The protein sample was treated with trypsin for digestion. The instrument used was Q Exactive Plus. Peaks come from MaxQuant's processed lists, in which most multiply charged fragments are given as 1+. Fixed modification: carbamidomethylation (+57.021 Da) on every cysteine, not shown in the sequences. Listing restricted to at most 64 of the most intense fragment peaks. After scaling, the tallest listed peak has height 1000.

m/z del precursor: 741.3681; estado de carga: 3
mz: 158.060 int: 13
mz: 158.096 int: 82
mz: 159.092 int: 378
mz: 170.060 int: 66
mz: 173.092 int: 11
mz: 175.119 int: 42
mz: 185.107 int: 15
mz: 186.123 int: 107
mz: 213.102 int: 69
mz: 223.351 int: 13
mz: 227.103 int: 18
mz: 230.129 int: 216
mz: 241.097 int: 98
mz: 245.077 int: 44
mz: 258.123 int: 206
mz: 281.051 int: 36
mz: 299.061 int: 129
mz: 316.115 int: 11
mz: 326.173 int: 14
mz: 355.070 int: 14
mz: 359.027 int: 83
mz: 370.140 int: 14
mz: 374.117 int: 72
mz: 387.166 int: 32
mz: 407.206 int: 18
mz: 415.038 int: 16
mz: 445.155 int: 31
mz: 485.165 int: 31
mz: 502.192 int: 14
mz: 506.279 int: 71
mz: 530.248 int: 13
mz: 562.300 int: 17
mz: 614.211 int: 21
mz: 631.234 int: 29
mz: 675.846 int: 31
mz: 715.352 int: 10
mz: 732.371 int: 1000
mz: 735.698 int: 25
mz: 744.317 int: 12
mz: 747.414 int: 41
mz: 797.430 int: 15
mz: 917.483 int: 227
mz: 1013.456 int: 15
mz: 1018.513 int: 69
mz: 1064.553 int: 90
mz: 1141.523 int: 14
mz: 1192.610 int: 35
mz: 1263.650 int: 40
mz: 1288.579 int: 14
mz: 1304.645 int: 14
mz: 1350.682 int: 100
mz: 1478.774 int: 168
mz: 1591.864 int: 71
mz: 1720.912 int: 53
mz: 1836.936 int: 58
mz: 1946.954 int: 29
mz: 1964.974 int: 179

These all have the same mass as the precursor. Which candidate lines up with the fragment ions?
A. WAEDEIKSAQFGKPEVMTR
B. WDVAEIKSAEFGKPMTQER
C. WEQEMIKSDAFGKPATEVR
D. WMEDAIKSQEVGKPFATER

Pick A, WAEDEIKSAQFGKPEVMTR. Matched b and y ions stand at 20 for A, 2 for B, 2 for C and 2 for D.

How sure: confident
Interpreted peaks: 175.119: y1 +R | 407.206: y3 +MT | 506.279: y4 +V | 732.371: y6 +PE | 917.483: y8 +GK | 1064.553: y9 +F | 1192.610: y10 +Q | 1263.650: y11 +A | 1350.682: y12 +S | 675.846: y12^2 | 1478.774: y13 +K | 1591.864: y14 +I | 1720.912: y15 +E | 1964.974: y17 +ED | 1018.513: y18^2 +A | 258.123: b2 +WA | 387.166: b3 +E | 502.192: b4 +D | 631.234: b5 +E | 744.317: b6 +I | 715.352: y6-17 | 1013.456: b9-17 | 1141.523: b10-17 | 1288.579: b11-17 | 230.129: a2 | 735.698: precursor-17^3 | 186.123: internal-GK | 227.103: internal-PE | 245.077: internal-ED | 316.115: internal-AED | 326.173: internal-PEV | 374.117: internal-EDE | 445.155: internal-AEDE | 159.092: immonium W